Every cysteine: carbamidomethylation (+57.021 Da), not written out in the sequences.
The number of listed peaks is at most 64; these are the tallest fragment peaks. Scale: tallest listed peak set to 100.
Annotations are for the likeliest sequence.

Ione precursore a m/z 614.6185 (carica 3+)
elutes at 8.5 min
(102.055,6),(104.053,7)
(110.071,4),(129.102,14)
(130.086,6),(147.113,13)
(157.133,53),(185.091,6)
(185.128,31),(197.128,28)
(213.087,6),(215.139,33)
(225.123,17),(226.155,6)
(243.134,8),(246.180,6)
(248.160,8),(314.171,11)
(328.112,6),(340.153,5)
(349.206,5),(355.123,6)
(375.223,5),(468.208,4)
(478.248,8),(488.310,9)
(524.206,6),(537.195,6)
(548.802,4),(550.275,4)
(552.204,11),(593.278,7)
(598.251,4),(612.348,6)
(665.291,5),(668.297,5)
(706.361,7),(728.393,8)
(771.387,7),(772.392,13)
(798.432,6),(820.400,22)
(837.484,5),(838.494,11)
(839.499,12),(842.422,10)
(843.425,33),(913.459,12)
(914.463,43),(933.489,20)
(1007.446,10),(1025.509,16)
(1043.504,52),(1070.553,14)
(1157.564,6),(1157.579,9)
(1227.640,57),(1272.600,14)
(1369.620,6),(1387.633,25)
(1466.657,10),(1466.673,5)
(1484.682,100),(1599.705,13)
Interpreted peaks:
| m/z | ion |
|---|---|
| 102.055 | a1 |
| 110.071 | immonium H |
| 129.102 | y1-18 |
| 130.086 | y1-17 |
| 147.113 | y1 |
| 215.139 | a2 |
| 225.123 | b2-18 |
| 243.134 | b2 |
| 248.160 | y2 |
| 328.112 | int. DPD |
| 340.153 | b3-18 |
| 349.206 | y3 |
| 478.248 | y4 |
| 552.204 | int. PDDSH |
| 593.278 | y5 |
| 665.291 | int. PDDSHL |
| 706.361 | y6 |
| 820.400 | y7 |
| 933.489 | y8 |
| 1070.553 | y9 |
| 1157.579 | y10 |
| 1272.600 | y11 |
| 1369.620 | y12-18 |
| 1387.633 | y12 |
| 1466.673 | y13-18 |
| 1484.682 | y13 |
| 1599.705 | y14 |
Plausible peptides: {"ELDPDDSHLNLDETTK": "secure, 99%"}
Mods: none
Molecular formula: C76H120N20O33
Precursor error: +0.5 ppm
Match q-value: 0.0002
Neutral mass: 1840.834 Da
Residues whose order the peaks leave open: E1-L2

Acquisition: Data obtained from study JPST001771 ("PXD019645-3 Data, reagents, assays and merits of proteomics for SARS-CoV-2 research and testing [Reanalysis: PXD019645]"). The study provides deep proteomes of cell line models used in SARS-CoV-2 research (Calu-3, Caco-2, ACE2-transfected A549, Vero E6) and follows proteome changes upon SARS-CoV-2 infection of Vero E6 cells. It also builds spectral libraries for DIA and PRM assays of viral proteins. Sample conditions: material: cells. Proteolysis: trypsin. Mass spectrometer: Orbitrap Fusion Lumos.